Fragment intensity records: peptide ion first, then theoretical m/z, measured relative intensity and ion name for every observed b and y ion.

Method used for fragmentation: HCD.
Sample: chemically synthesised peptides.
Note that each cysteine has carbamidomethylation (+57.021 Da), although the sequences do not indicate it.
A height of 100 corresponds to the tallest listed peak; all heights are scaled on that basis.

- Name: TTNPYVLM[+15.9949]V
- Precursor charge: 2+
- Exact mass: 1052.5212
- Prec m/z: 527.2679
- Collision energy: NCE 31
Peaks
* 118.086: 49 y1
* 203.103: 25 b2
* 265.122: 100 y2
* 317.146: 19 b3
* 378.206: 35 y3
* 676.330: 48 b6
* 737.390: 19 y6
* 789.414: 33 b7

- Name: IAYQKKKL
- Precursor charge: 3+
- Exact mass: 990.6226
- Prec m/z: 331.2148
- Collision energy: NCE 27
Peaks
* 132.102: 4 y1
* 185.128: 4 b2
* 260.197: 8 y2
* 322.726: 5 y5 2+
* 388.292: 6 y3
* 404.258: 38 y6 2+
* 430.771: 6 b7 2+
* 439.777: 100 y7 2+
* 516.387: 12 y4
* 644.445: 13 y5

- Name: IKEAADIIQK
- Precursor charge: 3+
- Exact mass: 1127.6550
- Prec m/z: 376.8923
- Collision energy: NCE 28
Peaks
* 147.113: 27 y1
* 194.631: 9 y3 2+
* 242.186: 10 b2
* 251.173: 14 y4 2+
* 257.155: 39 b5 2+
* 275.171: 43 y2
* 314.669: 19 b6 2+
* 371.229: 11 b3
* 388.255: 100 y3
* 442.266: 15 b4
* 501.340: 34 y4
* 508.293: 27 y9 2+
* 513.303: 8 b5
* 616.366: 32 y5
* 628.330: 75 b6
* 687.404: 4 y6
* 741.414: 24 b7
* 758.441: 4 y7
* 887.483: 6 y8